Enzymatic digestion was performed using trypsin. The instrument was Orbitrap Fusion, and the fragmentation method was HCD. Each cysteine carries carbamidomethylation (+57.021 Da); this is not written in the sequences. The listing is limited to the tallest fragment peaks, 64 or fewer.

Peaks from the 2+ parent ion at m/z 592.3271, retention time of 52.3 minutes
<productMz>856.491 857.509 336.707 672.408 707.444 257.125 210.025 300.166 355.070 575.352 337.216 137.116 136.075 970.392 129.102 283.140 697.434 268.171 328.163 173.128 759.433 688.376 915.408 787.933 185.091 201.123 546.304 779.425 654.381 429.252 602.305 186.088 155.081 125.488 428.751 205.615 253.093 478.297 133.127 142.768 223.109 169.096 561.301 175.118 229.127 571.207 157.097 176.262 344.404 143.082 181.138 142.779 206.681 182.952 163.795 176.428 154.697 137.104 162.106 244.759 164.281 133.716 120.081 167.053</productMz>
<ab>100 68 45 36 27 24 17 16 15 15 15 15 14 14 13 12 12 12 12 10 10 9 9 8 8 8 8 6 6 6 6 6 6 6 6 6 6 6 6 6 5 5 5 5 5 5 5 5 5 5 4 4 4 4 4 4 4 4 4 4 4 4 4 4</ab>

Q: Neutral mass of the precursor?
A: By the relation M = (m/z − 1.00728) × 2, M is 1182.640 Da.

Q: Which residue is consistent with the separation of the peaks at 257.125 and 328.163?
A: The gap is 71.038, which matches alanine (A), residue mass 71.037.

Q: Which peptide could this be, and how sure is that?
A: AAGGAPSPPPPVR[Label:13C(6)15N(4)] [99%]

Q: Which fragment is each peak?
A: 478.297 y4 | 575.352 y5 | 672.408 y6 | 336.707 y6 2+ | 759.433 y7 | 856.491 y8 | 428.751 y8 2+ | 143.082 b2 | 257.125 b4 | 328.163 b5 | 300.166 a5 | 186.088 internal AGG | 283.140 internal GGAP | 429.252 y8 2+ isotope

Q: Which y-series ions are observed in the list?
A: y4, y5, y6, y7 and y8.

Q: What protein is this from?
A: TBC1 domain family member 10B (TBC1D10B, Q4KMP7), residues 672 to 684.

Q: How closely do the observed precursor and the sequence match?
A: The theoretical m/z is 592.3265, which gives an error of +1.0 ppm.

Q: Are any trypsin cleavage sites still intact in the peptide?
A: There are none.